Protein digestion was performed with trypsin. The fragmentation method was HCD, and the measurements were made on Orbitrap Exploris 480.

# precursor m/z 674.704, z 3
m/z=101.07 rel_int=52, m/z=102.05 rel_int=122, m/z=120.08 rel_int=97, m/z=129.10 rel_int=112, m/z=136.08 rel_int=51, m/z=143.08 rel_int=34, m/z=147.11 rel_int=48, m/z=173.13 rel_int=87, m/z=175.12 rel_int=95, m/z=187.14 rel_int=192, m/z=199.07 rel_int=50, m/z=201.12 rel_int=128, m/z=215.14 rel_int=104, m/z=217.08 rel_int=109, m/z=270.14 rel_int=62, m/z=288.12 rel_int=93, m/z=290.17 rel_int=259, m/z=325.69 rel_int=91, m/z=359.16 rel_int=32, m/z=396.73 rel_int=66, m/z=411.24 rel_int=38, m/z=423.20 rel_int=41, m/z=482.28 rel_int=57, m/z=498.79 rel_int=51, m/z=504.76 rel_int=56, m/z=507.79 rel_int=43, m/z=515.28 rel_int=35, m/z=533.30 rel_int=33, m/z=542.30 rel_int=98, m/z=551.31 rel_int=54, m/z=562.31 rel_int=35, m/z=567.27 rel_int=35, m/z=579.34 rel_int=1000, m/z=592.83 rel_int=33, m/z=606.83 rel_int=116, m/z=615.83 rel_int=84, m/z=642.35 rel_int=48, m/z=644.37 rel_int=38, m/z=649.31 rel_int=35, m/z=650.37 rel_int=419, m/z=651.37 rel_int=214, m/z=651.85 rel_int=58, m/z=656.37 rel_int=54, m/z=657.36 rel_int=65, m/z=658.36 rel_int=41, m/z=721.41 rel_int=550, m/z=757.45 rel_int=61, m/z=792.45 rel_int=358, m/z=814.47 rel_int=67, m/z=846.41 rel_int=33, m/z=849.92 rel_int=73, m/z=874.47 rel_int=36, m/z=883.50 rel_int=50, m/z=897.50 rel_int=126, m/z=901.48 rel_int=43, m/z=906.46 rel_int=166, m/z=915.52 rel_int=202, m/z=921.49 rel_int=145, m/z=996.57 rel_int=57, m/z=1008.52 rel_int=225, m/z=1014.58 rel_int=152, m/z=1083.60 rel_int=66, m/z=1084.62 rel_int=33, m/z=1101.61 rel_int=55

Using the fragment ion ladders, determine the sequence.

A neutral mass of 2021.090 Da follows from the precursor at m/z 674.704 with charge 3+.

For the y series, read from the C-terminus and start from water plus a proton (19.018):
y1 175.12: +156.10 = R
y3 411.24: +236.12 = possibly H + V (order not shown)
y4 482.28: +71.04 = A
y5 579.34: +97.06 = P
y6 650.37: +71.03 = A
y7 721.41: +71.04 = A
y8 792.45: +71.04 = A
y9 921.49: +129.04 = E
y10 1008.52: +87.03 = S
Final y -> MH+: 1013.58 = a gap that this step does not resolve

b fragments, read from the N-terminus, starting with one proton (1.007):
b2 201.12: +200.11 = possibly L/I + S, or T + V (order not shown)
b? 644.37: +443.25 = a gap that this step does not resolve
b? 757.45: +113.08 = L/I
b? 814.47: +57.02 = G
b? 915.52: +101.05 = T
b? 1014.58: +99.06 = V
b? 1101.61: +87.03 = S

Result: [gap 200.11][gap 443.25]LGTVSEAAAPA[gap 236.12]R, incomplete where a mass is shown. Read L as L or I.

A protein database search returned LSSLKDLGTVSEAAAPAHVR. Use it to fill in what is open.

LS weighs 200.116, for the gap of 200.11.
SLKD weighs 443.238, for the gap of 443.25.
HV weighs 236.127, for the gap of 236.12.
Peptide mass: 2021.091 Da (calculated).

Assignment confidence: 99%
Peak identities:
102.05 immonium E
143.08 AA internal
173.13 a2
175.12 y1
199.07 SE-18 internal
201.12 b2
217.08 SE internal
270.14 b3-18
288.12 SEA internal
290.17 y5^2
325.69 y6^2
359.16 SEAA internal
396.73 y8^2
411.24 y3
482.28 y4
498.79 b10-18^2
504.76 y10^2
507.79 b10^2
542.30 b11-18^2
551.31 b11^2
562.31 y5-17
579.34 y5
606.83 b12-18^2
615.83 b12^2
642.35 b13-18^2
644.37 b6
650.37 y6
721.41 y7
757.45 b7
792.45 y8
814.47 b8
897.50 b9-18
915.52 b9
921.49 y9
996.57 b10-18
1008.52 y10
1014.58 b10
1083.60 b11-18
1101.61 b11